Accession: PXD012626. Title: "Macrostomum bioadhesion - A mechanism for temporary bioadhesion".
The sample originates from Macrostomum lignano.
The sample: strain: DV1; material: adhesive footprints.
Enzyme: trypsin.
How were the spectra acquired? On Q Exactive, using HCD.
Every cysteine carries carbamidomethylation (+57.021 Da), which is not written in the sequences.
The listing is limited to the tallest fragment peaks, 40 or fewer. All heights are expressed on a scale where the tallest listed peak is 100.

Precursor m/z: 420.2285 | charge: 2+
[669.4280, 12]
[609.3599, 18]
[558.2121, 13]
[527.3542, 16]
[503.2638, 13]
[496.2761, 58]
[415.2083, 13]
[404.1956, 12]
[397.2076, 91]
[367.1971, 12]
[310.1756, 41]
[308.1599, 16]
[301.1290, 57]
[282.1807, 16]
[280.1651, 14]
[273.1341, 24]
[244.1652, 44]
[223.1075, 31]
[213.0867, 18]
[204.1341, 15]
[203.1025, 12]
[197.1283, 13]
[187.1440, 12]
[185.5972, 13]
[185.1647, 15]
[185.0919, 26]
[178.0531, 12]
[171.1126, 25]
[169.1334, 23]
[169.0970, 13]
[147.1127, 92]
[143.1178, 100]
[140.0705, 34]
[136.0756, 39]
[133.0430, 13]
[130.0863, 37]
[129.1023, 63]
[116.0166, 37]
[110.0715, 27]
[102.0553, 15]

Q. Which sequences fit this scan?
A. ETIVSYK - 0.98

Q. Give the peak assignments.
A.
y(1) +K	147.1127
y(2) +Y	310.1756
y(3) +S	397.2076
y(4) +V	496.2761
y(5) +I	609.3599
y(1)-18	129.1023
y(1)-17	130.0863
b(2)-18	213.0867
a(1)	102.0553
a(2)	203.1025
imm. Y	136.0756

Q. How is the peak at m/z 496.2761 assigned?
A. The ion y(4) accounts for m/z 496.2761: the last 4 residues (VSYK), charge 1+.